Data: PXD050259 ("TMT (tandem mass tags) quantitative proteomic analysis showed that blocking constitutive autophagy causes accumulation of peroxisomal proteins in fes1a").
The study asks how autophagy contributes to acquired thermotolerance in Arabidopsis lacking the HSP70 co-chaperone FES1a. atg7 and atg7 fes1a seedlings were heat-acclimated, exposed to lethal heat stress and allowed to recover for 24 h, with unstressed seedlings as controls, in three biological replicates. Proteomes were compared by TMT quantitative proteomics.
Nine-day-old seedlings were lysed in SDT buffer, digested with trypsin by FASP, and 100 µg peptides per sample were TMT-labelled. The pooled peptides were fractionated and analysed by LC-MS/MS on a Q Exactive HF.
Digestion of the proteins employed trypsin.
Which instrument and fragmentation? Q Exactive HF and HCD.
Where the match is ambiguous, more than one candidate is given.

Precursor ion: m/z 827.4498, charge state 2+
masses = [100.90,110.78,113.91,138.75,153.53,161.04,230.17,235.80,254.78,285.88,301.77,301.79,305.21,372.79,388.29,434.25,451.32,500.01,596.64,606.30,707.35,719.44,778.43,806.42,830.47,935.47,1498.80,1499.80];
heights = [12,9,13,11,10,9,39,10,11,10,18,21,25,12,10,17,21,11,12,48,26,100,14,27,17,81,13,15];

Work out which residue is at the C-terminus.
Lysine, written K.

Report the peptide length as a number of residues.
10 residues.

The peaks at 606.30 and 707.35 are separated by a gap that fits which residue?
A gap of 101.05 fits threonine (T), residue mass 101.05.

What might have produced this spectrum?
(tmtpro)-EGDTVEPGNK(tmtpro) (high)

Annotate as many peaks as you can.
451.32 is y1+ | 719.44 is y4+ | 434.25 is b1+ | 606.30 is b3+ | 707.35 is b4+ | 806.42 is b5+ | 935.47 is b6+ | 830.47 is y5-H2O+ | 778.43 is a5+ | 305.21 is whole tag

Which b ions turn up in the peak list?
b1, b3, b4, b5 and b6.

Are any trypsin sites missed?
None.

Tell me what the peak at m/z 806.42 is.
It is b5+ at m/z 806.42: the first 5 residues (EGDTV), charge 1+.